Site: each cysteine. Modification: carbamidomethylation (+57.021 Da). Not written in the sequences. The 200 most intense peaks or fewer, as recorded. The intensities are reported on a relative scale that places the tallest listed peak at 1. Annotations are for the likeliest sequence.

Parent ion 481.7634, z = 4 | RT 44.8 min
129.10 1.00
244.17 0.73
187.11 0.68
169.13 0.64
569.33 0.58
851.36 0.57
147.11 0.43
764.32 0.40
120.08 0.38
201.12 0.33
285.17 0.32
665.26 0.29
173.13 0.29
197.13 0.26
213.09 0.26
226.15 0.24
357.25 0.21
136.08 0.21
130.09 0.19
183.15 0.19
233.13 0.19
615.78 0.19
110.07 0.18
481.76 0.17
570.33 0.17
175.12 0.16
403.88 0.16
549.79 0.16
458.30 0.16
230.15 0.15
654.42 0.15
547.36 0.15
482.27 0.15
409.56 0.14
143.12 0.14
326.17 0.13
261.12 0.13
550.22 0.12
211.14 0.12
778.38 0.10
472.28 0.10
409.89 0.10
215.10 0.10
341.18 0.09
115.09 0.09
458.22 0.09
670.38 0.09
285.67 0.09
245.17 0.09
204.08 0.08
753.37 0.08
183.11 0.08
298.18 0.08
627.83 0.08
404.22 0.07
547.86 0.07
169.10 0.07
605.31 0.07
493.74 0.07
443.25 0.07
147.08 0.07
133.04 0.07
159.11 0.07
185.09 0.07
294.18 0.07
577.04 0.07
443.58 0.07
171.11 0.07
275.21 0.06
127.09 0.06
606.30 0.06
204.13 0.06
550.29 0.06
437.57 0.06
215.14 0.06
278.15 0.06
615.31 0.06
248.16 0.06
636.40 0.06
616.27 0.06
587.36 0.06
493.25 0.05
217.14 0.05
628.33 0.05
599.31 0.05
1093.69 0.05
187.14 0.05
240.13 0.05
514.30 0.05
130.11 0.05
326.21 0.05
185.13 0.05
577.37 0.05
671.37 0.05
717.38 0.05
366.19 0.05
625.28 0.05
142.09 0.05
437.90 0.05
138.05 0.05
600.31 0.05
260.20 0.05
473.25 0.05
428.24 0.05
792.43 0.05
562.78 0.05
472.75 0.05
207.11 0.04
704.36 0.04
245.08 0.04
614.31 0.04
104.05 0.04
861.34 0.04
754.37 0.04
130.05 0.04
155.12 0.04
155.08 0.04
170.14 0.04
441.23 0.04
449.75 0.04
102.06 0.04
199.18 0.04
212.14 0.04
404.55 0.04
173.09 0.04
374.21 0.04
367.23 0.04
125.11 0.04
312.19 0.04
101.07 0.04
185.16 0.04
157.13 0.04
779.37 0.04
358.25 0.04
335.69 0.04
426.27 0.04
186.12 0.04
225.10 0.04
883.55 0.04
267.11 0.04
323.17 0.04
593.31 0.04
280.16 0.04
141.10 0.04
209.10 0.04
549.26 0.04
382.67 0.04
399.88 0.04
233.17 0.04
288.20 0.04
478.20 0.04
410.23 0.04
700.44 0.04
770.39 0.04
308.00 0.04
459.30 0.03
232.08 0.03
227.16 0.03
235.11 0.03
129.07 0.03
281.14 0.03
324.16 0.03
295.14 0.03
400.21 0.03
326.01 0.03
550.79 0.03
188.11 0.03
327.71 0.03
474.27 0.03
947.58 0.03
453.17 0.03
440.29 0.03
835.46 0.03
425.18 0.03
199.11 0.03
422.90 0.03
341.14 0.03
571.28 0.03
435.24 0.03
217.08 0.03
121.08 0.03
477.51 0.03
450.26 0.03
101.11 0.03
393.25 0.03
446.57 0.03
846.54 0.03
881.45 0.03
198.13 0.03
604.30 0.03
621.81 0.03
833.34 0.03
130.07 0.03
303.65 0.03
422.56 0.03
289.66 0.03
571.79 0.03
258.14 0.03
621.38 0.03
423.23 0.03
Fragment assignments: 147.11 is y1 +K, 244.17 is y2 +P, 357.25 is y3 +L, 472.28 is y4 +D, 569.33 is y5 +P, 285.17 is y5++, 670.38 is y6 +T, 335.69 is y6++, 792.43 is y13++, 599.31 is y15+++ +PD, 226.15 is b2 +KP, 341.18 is b3 +D, 606.30 is b5 +QH, 303.65 is b5++, 753.37 is b6 +F, 881.45 is b7 +K, 441.23 is b7++, 627.83 is b10++ +PYL, 593.31 is b15+++, 129.10 is y1-H2O, 130.09 is y1-NH3, 323.17 is b3-H2O, 324.16 is b3-NH3, 295.14 is b5-NH3++, 562.78 is b9-NH3++, 101.11 is a1, 477.51 is prec-NH3++++, 294.18 is int. LTP-H2O, 312.19 is int. LTP, 326.17 is int. PDL, 341.14 is int. PDQ, 374.21 is int. PYL, 423.23 is int. PDLP, 478.20 is int. PDQH, 625.28 is int. PDQHF, 101.07 is immonium Q, 110.07 is immonium H, 120.08 is immonium F, 136.08 is immonium Y, 121.08 is immonium F 13C, 227.16 is b2 13C, 245.17 is y2 13C, 285.67 is y5++ 13C, 358.25 is y3 13C, 570.33 is y5 13C, 628.33 is b10++ 13C, 754.37 is b6 13C
Best hit: KPDQHFKPYLTPDLPK
Confidence: 0.99
Calculated mass: 1923.0254 Da | Precursor mass error: -0.5 ppm | Intensity explained: 34% | Bonds covered: 12 of 15 | Taxon: Mus musculus | Precursor neutral mass: 1923.024 Da

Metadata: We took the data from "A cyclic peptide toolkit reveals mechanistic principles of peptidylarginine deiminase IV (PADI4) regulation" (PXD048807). Origin (species): Mus musculus. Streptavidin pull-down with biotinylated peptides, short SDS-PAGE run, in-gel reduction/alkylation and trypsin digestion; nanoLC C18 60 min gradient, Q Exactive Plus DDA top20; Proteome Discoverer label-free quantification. Experimental condition: strain: E14 mouse embryonic stem cells; material: cell lysate; genotype: stable expression of human PADI4; extract: cyclic peptide pull-down. The protease here was trypsin. Fragmentation = HCD.